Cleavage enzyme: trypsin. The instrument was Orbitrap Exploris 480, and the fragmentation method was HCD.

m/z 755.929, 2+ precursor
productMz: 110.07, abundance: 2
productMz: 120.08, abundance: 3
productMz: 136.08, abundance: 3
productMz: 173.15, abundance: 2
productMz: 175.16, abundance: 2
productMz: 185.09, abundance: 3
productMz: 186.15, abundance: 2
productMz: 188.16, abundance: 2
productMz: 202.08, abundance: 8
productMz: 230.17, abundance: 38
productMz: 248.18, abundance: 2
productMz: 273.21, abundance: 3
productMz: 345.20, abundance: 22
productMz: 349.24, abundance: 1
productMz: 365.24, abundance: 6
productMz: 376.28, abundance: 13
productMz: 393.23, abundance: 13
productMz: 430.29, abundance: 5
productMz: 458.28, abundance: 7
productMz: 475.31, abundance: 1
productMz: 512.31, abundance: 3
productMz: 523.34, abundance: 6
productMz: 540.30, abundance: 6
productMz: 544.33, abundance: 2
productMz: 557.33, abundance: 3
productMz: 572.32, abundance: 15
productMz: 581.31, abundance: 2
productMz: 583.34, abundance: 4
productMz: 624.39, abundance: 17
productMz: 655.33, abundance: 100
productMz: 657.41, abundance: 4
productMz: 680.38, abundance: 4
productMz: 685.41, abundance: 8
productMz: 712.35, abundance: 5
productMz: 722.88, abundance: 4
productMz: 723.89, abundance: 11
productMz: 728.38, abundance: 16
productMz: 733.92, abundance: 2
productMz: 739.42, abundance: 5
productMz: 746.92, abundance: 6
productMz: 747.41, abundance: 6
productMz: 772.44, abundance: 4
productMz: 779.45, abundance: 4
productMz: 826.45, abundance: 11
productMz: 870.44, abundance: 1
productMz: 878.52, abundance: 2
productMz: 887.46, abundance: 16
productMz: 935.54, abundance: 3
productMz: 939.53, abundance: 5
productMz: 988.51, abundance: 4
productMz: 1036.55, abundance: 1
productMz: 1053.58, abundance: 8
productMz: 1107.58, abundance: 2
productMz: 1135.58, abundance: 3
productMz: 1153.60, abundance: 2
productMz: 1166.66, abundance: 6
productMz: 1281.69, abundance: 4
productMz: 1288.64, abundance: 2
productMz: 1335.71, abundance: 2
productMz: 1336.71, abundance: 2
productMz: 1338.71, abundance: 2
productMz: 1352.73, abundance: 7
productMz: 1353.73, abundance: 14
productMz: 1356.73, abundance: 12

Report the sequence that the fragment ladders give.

Given a precursor m/z of 755.929 and a charge of 2+, the neutral mass equals 1509.843 Da.

y series, read from the C-terminus, starting from water plus a proton (19.018):
y1 376.28: +357.26 = K(+229.16)
y 739.42: +363.14 = residues left unassigned
y 826.45: +87.03 = S
y 939.53: +113.08 = L/I
y 1053.58: +114.05 = N
y 1166.66: +113.08 = L/I
From the final y ion to the whole peptide (MH+): 344.19 = D with the terminal +229.16

b ions, from the N-terminus, starting at a proton (1.007):
b1 345.20: +344.19 = D with the terminal +229.16
b2 458.28: +113.08 = L/I
b3 572.32: +114.04 = N
b4 685.41: +113.09 = L/I
b5 772.44: +87.03 = S
b 1135.58: +363.14 = residues left unassigned
The gap from the last b ion to the whole peptide (MH+, less water) is 357.26, which corresponds to K(+229.16)

What the steps support is [+229.1629]-DLNLS(363.14 Da)K[+229.1629]; they leave the rest open. L is written for L/I.

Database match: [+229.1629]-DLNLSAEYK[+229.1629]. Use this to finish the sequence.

AEY weighs 363.143, for the gap of 363.14.
Total: 1509.844 Da calculated, 1509.843 Da from the precursor.

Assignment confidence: confident, 99%
What each peak is: 376.28 -> y1 | 739.42 -> y4 | 826.45 -> y5 | 939.53 -> y6 | 1053.58 -> y7 | 1166.66 -> y8 | 345.20 -> b1 | 458.28 -> b2 | 572.32 -> b3 | 685.41 -> b4 | 772.44 -> b5 | 1135.58 -> b8 | 1036.55 -> y7-NH3 | 430.29 -> a2 | 544.33 -> a3 | 657.41 -> a4 | 1107.58 -> a8 | 746.92 -> precursor-H2O++ | 747.41 -> precursor-NH3++ | 136.08 -> immonium Y | 230.17 -> tag ion